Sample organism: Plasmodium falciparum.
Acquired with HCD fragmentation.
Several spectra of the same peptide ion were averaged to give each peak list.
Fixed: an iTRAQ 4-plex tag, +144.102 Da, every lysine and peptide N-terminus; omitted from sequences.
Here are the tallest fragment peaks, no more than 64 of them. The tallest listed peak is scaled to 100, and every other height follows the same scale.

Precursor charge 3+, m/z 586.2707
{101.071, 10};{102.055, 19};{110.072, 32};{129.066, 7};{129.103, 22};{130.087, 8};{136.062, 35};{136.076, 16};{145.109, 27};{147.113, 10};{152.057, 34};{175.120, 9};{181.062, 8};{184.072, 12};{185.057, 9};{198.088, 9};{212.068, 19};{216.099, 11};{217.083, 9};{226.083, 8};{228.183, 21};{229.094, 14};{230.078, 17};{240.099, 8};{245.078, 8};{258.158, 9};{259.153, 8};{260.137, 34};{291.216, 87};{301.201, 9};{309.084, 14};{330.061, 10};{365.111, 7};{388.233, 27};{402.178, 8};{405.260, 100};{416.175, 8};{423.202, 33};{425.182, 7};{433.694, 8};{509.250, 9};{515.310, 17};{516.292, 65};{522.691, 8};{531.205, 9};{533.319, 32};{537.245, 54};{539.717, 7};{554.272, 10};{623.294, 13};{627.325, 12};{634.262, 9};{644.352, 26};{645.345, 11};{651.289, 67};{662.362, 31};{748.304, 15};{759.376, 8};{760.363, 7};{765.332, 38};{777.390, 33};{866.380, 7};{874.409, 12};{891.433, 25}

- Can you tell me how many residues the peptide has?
  The peptide is 12 residues long.

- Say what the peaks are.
  * 405.260 = y2
* 291.216 = y1
* 651.289 = b4
* 516.292 = y3-17
* 537.245 = b3
* 765.332 = b5
* 260.137 = b1
* 777.390 = y5
* 423.202 = b2
* 533.319 = y3
* 662.362 = y4
* 145.109 = whole tag
* 388.233 = y2-17
* 644.352 = y4-18
* 891.433 = y6
* 102.055 = immonium E
* 515.310 = y3-18
* 230.078 = ND internal
* 136.076 = immonium Y
* 748.304 = b5-17
* 229.094 = NN internal
* 623.294 = a4
* 874.409 = y6-17
* 216.099 = NT internal
* 645.345 = y4-18 iso1
* 101.071 = immonium Q
* 634.262 = b4-17
* 198.088 = NT-18 internal
* 509.250 = a3
* 217.083 = DE-28 internal
* 245.078 = DE internal
* 759.376 = y5-18
* 866.380 = b6
* 760.363 = y5-17

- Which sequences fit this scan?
  DYNNNTNDEQNK, almost certain, 99%

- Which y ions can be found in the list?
  y1, y2, y3, y4, y5 and y6.

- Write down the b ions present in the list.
  b1, b2, b3, b4, b5 and b6.

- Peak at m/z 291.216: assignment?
  The peak at m/z 291.216 belongs to y1, i.e. the last residue (K), charge 1+.